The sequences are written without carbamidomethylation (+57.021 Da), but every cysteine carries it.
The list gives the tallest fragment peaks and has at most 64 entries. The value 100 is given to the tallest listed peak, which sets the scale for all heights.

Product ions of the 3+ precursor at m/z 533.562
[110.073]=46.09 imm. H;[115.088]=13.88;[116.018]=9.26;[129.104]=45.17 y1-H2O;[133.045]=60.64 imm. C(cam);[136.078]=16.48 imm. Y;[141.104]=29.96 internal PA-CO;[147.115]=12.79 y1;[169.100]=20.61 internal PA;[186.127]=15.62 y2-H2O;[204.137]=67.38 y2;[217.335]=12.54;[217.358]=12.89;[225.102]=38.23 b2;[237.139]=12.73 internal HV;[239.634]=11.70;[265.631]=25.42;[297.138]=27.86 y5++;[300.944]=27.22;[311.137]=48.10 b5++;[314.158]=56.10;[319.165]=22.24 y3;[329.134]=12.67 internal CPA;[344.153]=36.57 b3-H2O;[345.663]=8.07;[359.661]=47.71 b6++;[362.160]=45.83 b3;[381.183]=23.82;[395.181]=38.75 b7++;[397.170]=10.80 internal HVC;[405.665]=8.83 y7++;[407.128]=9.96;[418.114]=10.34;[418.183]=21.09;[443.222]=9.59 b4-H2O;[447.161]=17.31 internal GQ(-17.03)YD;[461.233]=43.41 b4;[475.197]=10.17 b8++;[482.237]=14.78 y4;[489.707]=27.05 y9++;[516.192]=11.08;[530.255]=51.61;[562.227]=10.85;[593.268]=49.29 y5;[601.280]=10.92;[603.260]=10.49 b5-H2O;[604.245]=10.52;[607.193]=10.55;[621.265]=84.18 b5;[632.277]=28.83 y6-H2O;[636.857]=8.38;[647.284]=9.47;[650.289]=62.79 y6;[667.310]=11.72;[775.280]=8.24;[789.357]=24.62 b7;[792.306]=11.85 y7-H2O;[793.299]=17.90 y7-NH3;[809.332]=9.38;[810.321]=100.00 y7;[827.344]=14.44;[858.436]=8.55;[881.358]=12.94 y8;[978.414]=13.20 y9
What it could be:
* SHHVCPACGQ(-17.03)YDGK | 70%
Neutral mass: 1597.664 Da

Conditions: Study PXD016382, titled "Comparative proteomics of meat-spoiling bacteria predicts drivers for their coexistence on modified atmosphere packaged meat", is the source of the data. Sample details: material: bacterial cells; medium: meat simulation medium; time: exponential growth phase. The digestion used trypsin. Acquisition: HCD on Q Exactive HF-X.